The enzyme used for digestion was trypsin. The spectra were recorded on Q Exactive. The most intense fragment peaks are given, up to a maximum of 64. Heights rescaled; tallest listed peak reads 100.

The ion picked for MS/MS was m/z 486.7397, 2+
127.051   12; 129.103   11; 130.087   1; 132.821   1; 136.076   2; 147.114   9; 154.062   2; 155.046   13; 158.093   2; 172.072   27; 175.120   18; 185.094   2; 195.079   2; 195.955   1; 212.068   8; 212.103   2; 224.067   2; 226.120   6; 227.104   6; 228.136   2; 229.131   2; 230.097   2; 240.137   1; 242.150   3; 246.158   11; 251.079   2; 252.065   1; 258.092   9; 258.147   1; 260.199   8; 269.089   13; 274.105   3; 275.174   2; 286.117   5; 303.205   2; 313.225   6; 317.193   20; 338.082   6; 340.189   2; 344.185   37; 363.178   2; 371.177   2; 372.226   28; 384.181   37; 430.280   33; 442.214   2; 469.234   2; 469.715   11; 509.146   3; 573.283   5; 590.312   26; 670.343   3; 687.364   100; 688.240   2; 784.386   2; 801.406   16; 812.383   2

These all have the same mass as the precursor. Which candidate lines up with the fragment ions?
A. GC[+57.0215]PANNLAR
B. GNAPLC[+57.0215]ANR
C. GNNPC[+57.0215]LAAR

The answer is C.

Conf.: 99%
What each peak is:
mz,ion
175.120,y1
246.158,y2
317.193,y3
430.280,y4
590.312,y5
687.364,y6
344.185,y6^2
801.406,y7
172.072,b2
286.117,b3
158.093,y1-NH3
229.131,y2-NH3
573.283,y5-NH3
670.343,y6-NH3
784.386,y7-NH3
154.062,b2-H2O
155.046,b2-NH3
269.089,b3-NH3
212.103,int(NP)
230.097,int(PC[+57.0215]-CO)
258.092,int(PC[+57.0215])
371.177,int(PC[+57.0215]L)
442.214,int(PC[+57.0215]LA)